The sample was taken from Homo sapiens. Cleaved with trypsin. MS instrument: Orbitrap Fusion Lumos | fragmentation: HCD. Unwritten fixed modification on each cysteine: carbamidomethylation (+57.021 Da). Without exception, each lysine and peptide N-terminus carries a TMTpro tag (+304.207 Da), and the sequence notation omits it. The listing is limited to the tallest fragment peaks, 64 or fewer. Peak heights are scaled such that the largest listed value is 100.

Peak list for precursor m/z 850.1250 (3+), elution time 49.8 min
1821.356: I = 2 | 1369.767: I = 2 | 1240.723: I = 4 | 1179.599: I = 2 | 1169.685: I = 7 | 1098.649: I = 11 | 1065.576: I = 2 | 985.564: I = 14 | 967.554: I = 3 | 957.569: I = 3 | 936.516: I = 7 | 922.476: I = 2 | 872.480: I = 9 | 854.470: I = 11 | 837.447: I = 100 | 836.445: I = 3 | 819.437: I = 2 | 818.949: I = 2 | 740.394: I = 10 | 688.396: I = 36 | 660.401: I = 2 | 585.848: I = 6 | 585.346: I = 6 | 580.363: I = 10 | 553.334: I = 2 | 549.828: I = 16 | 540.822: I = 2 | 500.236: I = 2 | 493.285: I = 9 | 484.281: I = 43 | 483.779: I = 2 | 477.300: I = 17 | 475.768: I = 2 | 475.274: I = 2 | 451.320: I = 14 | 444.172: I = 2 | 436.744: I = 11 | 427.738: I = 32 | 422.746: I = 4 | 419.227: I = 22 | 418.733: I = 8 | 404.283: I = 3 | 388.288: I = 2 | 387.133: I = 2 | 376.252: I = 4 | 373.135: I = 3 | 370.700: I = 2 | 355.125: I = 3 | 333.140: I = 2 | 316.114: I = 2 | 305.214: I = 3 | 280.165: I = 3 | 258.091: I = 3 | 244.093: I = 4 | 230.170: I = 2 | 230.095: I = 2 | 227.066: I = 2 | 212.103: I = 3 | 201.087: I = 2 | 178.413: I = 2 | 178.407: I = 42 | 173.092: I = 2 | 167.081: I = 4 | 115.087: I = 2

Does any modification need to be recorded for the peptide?
No reportable modification.

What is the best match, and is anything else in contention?
ATPNPSLLAAEDQVPCEK
How sure: 0.99

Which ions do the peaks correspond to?
173.092 (AE-CO internal) | 201.087 (AE internal) | 212.103 (PN internal) | 230.095 (PC-CO internal) | 244.093 (DQ internal) | 258.091 (PC internal) | 305.214 (cleaved tag) | 316.114 (AED internal) | 355.125 (EDQ-H2O internal) | 370.700 (y3 2+) | 373.135 (EDQ internal) | 376.252 (b1) | 387.133 (PCE internal) | 419.227 (y4 2+) | 444.172 (AEDQ internal) | 451.320 (y1) | 477.300 (b2) | 553.334 (PSLLAA internal) | 580.363 (y2) | 660.401 (a4) | 688.396 (b4) | 740.394 (y3) | 819.437 (y4-H2O) | 837.447 (y4) | 854.470 (b6-H2O) | 872.480 (b6) | 922.476 (y14-NH3 2+) | 936.516 (y5) | 957.569 (a7) | 967.554 (b7-H2O) | 985.564 (b7) | 1098.649 (b8) | 1169.685 (b9) | 1179.599 (y7) | 1240.723 (b10) | 1369.767 (b11)

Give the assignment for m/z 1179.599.
That peak, m/z 1179.599, is y7: the last 7 residues (DQVPCEK), charge 1+.